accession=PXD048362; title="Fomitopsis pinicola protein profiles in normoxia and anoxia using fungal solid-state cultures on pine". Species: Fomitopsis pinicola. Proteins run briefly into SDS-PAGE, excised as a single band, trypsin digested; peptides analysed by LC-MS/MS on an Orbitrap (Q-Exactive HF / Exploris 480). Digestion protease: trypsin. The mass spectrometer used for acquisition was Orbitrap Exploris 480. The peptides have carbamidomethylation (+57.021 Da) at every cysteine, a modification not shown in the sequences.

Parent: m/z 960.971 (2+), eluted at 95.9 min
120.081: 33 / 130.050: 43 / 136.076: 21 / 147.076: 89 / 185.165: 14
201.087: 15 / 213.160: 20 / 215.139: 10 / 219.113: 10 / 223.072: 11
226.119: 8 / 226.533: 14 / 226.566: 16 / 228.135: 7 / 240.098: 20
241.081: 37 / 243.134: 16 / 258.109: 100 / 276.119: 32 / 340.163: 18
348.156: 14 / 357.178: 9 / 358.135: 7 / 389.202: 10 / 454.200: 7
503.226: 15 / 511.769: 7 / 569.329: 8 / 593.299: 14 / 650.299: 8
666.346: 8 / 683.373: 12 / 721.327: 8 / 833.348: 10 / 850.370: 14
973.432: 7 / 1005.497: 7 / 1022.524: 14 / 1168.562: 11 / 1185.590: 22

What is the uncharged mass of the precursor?
From (m/z − 1.00728) × 2 we get 1919.927 Da.

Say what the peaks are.
147.076 is y1 +Q; 276.119 is y2 +E; 389.202 is y3 +I; 213.160 is b2 +LV; 569.329 is b5 +LNE; 683.373 is b6 +N; 1022.524 is b9 +PQN; 1185.590 is b10 +Y; 130.050 is y1-NH3; 258.109 is y2-H2O; 666.346 is b6-NH3; 1005.497 is b9-NH3; 1168.562 is b10-NH3; 185.165 is a2; 201.087 is internal AE; 215.139 is internal EI-CO; 219.113 is internal FA; 226.119 is internal PQ; 228.135 is internal LN; 243.134 is internal EI; 340.163 is internal NPQ; 348.156 is internal FAE; 357.178 is internal LNE; 358.135 is internal NEN; 503.226 is internal PQNY; 721.327 is internal PQNYFA; 120.081 is imm. F; 136.076 is imm. Y

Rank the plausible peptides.
LVLNENPQNYFAEIEQ, probability 0.99